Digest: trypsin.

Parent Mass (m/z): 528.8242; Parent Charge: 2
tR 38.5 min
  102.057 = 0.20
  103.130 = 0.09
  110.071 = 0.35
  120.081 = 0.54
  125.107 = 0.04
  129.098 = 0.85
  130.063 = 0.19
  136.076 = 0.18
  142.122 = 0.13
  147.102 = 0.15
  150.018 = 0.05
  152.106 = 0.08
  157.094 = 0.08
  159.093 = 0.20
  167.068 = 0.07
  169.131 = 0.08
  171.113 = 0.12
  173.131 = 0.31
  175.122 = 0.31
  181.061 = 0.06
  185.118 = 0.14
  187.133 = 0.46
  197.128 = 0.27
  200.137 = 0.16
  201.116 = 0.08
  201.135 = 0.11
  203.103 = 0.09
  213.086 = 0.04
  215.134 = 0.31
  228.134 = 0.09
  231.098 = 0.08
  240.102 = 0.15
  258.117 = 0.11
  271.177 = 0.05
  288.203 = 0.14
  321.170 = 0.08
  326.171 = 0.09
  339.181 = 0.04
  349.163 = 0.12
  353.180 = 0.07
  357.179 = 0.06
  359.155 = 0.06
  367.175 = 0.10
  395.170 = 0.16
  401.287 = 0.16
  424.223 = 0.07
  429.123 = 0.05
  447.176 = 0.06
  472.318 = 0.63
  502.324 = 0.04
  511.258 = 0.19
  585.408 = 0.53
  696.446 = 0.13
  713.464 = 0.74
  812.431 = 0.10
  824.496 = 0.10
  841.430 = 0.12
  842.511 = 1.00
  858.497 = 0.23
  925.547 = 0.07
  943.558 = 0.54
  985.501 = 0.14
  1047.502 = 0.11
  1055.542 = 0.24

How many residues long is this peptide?
It has 9 residues.

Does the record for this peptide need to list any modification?
Nope.

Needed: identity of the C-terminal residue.
Arginine, written R.

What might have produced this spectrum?
LTEQLAILR
How sure: secure

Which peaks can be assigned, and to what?
y1 175.122 | b2-H2O 197.128 | y2-NH3 271.177 | y2 288.203 | b3-H2O 326.171 | internal TEQ 359.155 | y3 401.287 | y4 472.318 | y5 585.408 | y6-NH3 696.446 | y6 713.464 | y7-H2O 824.496 | y7 842.511 | y8-H2O 925.547 | y8 943.558

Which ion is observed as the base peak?
m/z 842.511 is identified as y7, representing the last 7 residues (EQLAILR), charge 1+.

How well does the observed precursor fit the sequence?
Against the calculated m/z of 528.8242, the error is 0.0 ppm.

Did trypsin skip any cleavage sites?
Zero.

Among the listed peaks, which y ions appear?
y1, y2, y3, y4, y5, y6, y7 and y8.